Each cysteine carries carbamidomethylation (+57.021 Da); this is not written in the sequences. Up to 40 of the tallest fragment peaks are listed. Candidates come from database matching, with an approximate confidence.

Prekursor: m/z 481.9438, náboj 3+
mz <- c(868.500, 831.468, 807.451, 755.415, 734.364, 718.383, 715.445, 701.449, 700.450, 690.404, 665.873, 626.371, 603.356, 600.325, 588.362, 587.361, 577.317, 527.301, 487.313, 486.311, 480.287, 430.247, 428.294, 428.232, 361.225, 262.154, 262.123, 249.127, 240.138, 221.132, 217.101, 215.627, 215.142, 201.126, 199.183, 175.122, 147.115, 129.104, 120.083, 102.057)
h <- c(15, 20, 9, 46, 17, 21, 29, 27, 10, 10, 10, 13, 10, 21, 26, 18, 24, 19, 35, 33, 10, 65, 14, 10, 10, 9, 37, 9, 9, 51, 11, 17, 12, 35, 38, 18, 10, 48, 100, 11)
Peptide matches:
* IIEEKLDEIVSR [strong]
Precursor error: +8.0 ppm
Backbone bonds with an ion: 8 of 11
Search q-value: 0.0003
From protein: DUF262 domain-containing protein (CNY62_09885, A0A291KHV5)
Location: 216-227
Precursor neutral mass: 1442.810 Da
Stretches of unproven order: I2-E4, E8-I9
Assigned peaks: imm E (102.057), y1 (175.122), a2 (199.183), y2 (262.154), y3 (361.225), y8++ (480.287), y10-H2O++ (600.325), y5 (603.356), y11++ (665.873), y6 (718.383), y7 (831.468)

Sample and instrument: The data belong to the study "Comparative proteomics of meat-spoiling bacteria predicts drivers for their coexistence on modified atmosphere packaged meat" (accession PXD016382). Conditions of this sample: material: bacterial cells; medium: meat simulation medium; time: exponential growth phase. The enzyme used for digestion was trypsin. Spectra were acquired by HCD fragmentation; the instrument was Q Exactive HF-X.